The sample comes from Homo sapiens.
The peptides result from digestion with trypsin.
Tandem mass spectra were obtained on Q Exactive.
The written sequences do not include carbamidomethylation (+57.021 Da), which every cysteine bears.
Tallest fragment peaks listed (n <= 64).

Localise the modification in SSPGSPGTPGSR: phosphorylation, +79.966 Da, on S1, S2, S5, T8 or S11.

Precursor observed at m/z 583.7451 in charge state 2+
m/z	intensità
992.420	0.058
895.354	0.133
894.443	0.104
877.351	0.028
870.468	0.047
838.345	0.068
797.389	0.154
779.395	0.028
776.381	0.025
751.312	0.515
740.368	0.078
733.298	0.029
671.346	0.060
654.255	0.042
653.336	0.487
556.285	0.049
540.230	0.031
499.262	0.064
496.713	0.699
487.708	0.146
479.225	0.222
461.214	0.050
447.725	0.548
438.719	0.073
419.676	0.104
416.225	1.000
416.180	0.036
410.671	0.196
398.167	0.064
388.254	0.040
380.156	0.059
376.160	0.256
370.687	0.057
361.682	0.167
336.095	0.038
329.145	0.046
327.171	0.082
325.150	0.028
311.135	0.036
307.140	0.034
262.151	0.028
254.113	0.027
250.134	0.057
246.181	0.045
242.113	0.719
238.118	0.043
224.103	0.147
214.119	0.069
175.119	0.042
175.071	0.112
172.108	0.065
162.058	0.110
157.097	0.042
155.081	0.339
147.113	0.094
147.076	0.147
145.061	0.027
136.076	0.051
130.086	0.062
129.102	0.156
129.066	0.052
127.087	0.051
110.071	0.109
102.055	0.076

It is T8, and not S5, that fits y7^2 at 376.160, y6 at 654.255 and y7 at 751.312. T8, not S11, is consistent with y2 at 262.151 and y4 at 416.225. Localization to T8 is in line with y7^2 at 376.160, y10^2 at 496.713 and y7 at 751.312; localization to S2 is not. The residue carrying it is T8: SSPGSPGT(+79.97)PGSR.

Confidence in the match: 99%
Peak annotations:
175.12 → y1 +R
262.15 → y2 +S
416.23 → y4 +PG
654.26 → y6 +GT(+79.97)
751.31 → y7 +P
376.16 → y7^2
838.35 → y8 +S
419.68 → y8^2
992.42 → y10 +PG
496.71 → y10^2
540.23 → y11^2 +S
175.07 → b2 +SS
329.15 → b4 +PG
416.18 → b5 +S
499.26 → y5-98
556.29 → y6-98
653.34 → y7-98
733.30 → y7-18
327.17 → y7-98^2
740.37 → y8-98
370.69 → y8-98^2
410.67 → y8-18^2
797.39 → y9-98
877.35 → y9-18
894.44 → y10-98
447.73 → y10-98^2
487.71 → y10-18^2
254.11 → b3-18
311.14 → b4-18
398.17 → b5-18
147.08 → a2
127.09 → PG-28 internal
145.06 → GS internal
155.08 → PG internal
224.10 → SPG-18 internal
242.11 → SPG internal
336.10 → PGT(+79.97) internal